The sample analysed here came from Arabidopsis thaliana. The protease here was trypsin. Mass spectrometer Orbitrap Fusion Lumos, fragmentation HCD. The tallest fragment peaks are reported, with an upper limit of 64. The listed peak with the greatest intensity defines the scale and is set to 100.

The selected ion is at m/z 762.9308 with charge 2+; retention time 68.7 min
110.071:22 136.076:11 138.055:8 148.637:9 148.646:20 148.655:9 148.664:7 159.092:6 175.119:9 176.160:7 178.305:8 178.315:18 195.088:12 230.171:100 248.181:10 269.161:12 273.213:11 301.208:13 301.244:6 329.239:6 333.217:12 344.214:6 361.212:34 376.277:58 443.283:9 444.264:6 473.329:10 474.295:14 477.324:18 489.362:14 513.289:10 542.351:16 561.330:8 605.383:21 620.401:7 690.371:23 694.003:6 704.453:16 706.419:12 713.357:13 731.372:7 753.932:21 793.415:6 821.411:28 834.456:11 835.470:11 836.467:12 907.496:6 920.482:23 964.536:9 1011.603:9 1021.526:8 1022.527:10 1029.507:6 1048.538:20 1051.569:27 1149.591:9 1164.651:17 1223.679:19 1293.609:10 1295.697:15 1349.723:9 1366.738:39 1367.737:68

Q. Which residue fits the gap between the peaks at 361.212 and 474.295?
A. The separation is 113.083, consistent with leucine or isoleucine (L/I) at residue mass 113.084.

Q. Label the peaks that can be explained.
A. whole tag = 230.17; y1 = 376.28; b1 = 361.21; b5 = 821.41; y7 = 1051.57; b4 = 690.37; b6 = 920.48; y3 = 605.38; precursor-H2O^2 = 753.93; b7 = 1048.54; y2 = 477.32; y8 = 1164.65; y4 = 704.45; b2 = 474.30; a1 = 333.22; b8 = 1149.59; y6 = 964.54; b3 = 561.33; y4-NH3^2 = 344.21; a5 = 793.42

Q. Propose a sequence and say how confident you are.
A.
  (tmt)-MISEMVQTK(tmt) | confident, 99%

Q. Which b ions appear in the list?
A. b1, b2, b3, b4, b5, b6, b7 and b8.

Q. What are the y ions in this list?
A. y1, y2, y3, y4, y6, y7 and y8.

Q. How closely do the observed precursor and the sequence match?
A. A theoretical m/z of 762.9301 puts the error at +0.9 ppm.

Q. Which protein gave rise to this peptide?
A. At1g15730/F7H2_7 (At1g15730, Q9LMR1), residues 167 to 175.